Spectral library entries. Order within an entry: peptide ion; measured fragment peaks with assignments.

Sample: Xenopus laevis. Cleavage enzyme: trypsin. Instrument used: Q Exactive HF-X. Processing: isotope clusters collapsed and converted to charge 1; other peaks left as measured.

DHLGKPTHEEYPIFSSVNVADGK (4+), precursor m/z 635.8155
120.081 471 imm(F)
129.102 38 y1-H2O
136.076 196 imm(Y)
147.112 19 y1
159.113 27
171.113 19 internal LG
183.149 64 internal PI-CO
186.124 44 y2-H2O
187.108 24 y2-NH3
204.134 115 y2
207.113 28
211.144 20 internal PI
214.118 53 internal VN
217.097 26
225.097 19 a2
236.066 29
253.093 268 b2
286.118 19
301.150 24 y3-H2O
301.638 21
319.161 77 y3
366.176 133 b3
372.186 21 y4-H2O
390.197 148 y4
489.266 84 y5
576.334 27
586.283 33 y6-NH3
603.309 278 y6
702.377 80 y7
757.314 21 internal PTHEEY
789.408 135 y8
876.440 219 y9
880.417 72
942.428 60
987.492 21 a9
1005.495 24 y10-H2O
1015.492 33 b9
1023.507 153 y10
1039.482 18
1044.486 26
1055.513 44
1126.522 30 b10-H2O
1144.535 239 b10
1152.566 47
1192.569 27
1241.588 80
1261.590 31
1265.650 20
1279.605 187 a11
1289.587 125 b11-H2O
1307.599 999 b11
1375.657 55
1386.639 37 b12-H2O
1404.649 379 b12
1471.720 27
1489.742 113 a13
1499.723 43 b13-H2O
1517.735 380 b13
1636.808 30 a14
1645.782 27
1664.803 52 b14
1733.828 41 b15-H2O
1802.845 24
1820.851 20 b16-H2O
Posterior probability: 0.99